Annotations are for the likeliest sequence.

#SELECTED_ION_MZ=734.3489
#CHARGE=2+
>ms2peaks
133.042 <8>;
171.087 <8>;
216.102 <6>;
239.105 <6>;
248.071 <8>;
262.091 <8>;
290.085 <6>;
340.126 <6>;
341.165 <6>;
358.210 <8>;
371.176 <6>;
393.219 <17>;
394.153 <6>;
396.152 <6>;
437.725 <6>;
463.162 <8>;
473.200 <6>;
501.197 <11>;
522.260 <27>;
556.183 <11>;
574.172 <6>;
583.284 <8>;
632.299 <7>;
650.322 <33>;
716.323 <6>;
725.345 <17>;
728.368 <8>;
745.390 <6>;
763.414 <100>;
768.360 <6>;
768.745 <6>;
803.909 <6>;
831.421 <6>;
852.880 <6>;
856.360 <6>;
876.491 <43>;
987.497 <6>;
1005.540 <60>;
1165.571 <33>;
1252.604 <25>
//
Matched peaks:
ion	m/z
y6	763.414
y8	1005.540
y7	876.491
y5	650.322
y9	1165.571
y4	522.260
y10	1252.604
y3	393.219
p-H2O^2+	725.345
immonium C(cam)	133.042
SC(+57.02) internal	248.071
b5	463.162
y9^2+	583.284
b3	216.102
y6-H2O	745.390
Assignment: AGSSC(+57.02)EILQEAFR
How sure: very high
Alternative assignments: none found
Molecular formula: C61H98N18O22S
Calculated mass: 1466.6824 Da
Error: +0.6 ppm
Intensity explained: 71%
Bonds covered: 8 of 12
Source protein: Beta-hexosaminidase subunit beta (HEXB, Q29548)
Organism: Sus scrofa
Measured neutral mass: 1466.683 Da
Order not fixed by the main ion series: A1-S3, A11-R13

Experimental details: This one is from Sus scrofa domesticus. Conditions of this sample: material: spermatozoa. The protease used was trypsin. Spectrometer: TripleTOF 5600.